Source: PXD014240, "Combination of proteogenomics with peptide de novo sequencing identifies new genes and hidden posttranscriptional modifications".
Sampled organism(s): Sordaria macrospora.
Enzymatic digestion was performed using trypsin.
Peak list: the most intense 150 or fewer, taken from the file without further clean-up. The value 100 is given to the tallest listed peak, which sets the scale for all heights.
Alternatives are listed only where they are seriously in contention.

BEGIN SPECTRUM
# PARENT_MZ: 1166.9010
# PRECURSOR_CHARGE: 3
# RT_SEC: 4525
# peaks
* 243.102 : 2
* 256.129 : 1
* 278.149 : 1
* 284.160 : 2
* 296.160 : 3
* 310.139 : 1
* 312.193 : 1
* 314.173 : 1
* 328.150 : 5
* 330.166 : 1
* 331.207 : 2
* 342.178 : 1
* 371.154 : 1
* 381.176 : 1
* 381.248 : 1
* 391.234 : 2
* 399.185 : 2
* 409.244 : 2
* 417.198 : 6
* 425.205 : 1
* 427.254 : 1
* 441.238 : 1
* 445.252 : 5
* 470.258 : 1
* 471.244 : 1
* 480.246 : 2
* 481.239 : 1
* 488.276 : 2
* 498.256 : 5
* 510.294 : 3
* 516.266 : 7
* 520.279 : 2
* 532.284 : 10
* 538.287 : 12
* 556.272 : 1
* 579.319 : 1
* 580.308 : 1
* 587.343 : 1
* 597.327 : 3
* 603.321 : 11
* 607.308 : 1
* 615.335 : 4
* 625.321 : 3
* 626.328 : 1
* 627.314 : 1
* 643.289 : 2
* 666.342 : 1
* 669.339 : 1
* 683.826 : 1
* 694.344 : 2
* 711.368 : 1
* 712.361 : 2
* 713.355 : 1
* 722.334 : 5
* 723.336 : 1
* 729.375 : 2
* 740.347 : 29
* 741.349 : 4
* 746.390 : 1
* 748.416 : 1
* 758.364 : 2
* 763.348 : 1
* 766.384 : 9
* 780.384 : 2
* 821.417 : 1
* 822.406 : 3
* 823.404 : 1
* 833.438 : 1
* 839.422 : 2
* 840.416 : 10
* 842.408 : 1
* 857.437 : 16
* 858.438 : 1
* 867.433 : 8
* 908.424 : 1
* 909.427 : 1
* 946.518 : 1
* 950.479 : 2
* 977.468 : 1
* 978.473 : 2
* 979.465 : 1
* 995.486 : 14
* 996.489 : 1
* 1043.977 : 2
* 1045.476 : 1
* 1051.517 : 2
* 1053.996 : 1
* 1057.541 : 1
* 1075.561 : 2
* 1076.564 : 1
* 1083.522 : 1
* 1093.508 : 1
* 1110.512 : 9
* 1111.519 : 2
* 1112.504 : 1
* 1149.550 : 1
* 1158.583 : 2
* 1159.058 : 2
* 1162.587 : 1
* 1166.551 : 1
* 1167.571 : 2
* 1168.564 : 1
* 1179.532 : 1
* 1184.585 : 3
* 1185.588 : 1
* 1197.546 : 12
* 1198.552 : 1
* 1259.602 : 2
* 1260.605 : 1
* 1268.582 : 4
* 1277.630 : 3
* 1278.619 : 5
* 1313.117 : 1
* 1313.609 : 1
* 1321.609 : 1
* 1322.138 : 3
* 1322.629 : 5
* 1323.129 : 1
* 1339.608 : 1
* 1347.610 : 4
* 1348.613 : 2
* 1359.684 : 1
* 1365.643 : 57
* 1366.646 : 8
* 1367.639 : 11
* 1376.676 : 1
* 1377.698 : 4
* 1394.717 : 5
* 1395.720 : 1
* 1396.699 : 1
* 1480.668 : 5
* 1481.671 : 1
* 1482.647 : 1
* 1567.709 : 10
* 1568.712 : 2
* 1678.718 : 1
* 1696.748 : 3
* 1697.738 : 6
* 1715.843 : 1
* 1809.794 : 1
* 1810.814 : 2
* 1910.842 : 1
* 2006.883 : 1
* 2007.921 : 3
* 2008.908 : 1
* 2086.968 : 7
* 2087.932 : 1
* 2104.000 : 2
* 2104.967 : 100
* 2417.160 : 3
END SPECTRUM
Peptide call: STLDVVNQPETPLPPTLESDPASDQTYASNVGR
Match probability: 99%
Alternative assignments: -
PTMs: none; Molecular formula: C149H236N40O57; Precursor error: +0.4 ppm; Share of listed intensity explained: 75%; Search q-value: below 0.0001; Source protein: Anthranilate synthase (SMACR_08688, A0A8S8ZG58); Taxon: Sordaria macrospora; Observed mass: 3497.681 Da
Matched peaks: 256.129 is internal PAS | 278.149 is internal PPT-H2O | 284.160 is b3-H2O | 296.160 is internal PPT | 310.139 is internal PET-H2O | 312.193 is internal TPL | 314.173 is internal DVV | 328.150 is internal PET | 330.166 is internal TLD | 331.207 is y3 | 342.178 is internal VNQ | 371.154 is internal SDPA | 399.185 is b4-H2O | 409.244 is internal TPLP | 417.198 is b4 | 425.205 is internal PETP | 427.254 is internal LDVV | 441.238 is internal ETPL | 445.252 is y4 | 498.256 is y9++ | 516.266 is b5 | 532.284 is y5 | 538.287 is internal PETPL | 587.343 is a6 | 597.327 is b6-H2O | 603.321 is y6 | 615.335 is b6 | 625.321 is internal PPTLES | 626.328 is internal PPTLES isotope | 643.289 is internal PTLESD | 711.368 is b7-H2O | 712.361 is b7-NH3 | 729.375 is b7 | 766.384 is y7 | 839.422 is b8-H2O | 840.416 is b8-NH3 | 857.437 is b8 | 858.438 is b8 isotope | 867.433 is y8 | 977.468 is y9-H2O | 978.473 is y9-NH3 | 995.486 is y9 | 996.489 is y9 isotope | 1043.977 is y20-H2O++ | 1083.522 is b10 | 1093.508 is y10-NH3 | 1110.512 is y10 | 1111.519 is y10 isotope | 1149.550 is y22-NH3++ | 1179.532 is y11-H2O | 1184.585 is b11 | 1185.588 is b11 isotope | 1197.546 is y11 | 1198.552 is y11 isotope | 1268.582 is y12 | 1313.117 is y25-NH3++ | 1313.609 is y25-NH3++ isotope | 1347.610 is y13-H2O | 1348.613 is y13-H2O isotope | 1365.643 is y13 | 1366.646 is y13 isotope | 1367.639 is y13 2nd isotope | 1376.676 is y26-H2O++ | 1377.698 is b13-NH3 | 1394.717 is b13 | 1395.720 is b13 isotope | 1480.668 is y14 | 1481.671 is y14 isotope | 1567.709 is y15 | 1568.712 is y15 isotope | 1678.718 is y16-H2O | 1696.748 is y16 | 1910.842 is y18 | 2007.921 is y19 | 2008.908 is y19 isotope | 2086.968 is y20-H2O | 2087.932 is y20-NH3 | 2104.967 is y20